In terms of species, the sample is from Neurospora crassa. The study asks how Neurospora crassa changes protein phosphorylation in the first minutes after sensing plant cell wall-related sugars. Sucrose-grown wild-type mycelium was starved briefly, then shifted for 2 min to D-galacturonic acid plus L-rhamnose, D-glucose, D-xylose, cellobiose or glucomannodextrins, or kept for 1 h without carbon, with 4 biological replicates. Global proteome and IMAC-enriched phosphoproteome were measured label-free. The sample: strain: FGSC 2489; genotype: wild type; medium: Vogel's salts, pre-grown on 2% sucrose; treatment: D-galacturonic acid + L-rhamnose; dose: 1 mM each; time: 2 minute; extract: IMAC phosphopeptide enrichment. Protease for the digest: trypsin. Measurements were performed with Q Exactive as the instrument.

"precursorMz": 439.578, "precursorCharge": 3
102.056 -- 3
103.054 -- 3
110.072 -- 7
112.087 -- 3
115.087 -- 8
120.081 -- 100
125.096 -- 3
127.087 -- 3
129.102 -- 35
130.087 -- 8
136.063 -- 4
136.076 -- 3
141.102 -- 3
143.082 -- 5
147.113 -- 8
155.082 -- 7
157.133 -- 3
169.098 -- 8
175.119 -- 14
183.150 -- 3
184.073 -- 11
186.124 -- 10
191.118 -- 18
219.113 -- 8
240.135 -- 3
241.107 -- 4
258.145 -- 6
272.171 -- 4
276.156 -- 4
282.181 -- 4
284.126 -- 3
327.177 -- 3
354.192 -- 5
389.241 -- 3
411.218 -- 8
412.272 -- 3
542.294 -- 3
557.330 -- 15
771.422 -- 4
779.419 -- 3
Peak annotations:
  102.056 imm. E
  115.087 int AA-CO
  120.081 imm. F
  129.102 y1-H2O
  130.087 y1-NH3
  141.102 int PA-CO
  143.082 int AA
  147.113 y1
  169.098 int PA
  186.124 int GK
  191.118 a2
  219.113 b2
  258.145 y2-H2O
  276.156 y2
  282.181 int PAL
  284.126 int DPA
  389.241 y3
  557.330 y5
  771.422 y7
Assignment: FAAAGKVDPALEK
Estimated confidence: confident
Modified residues: none; Intensity explained: 72%; Cleavages seen: 6 of 12; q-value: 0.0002; Protein's organism: Neurospora crassa; Stretches of unproven order: F1-A2, A3-K6, V7-D8, P9-A10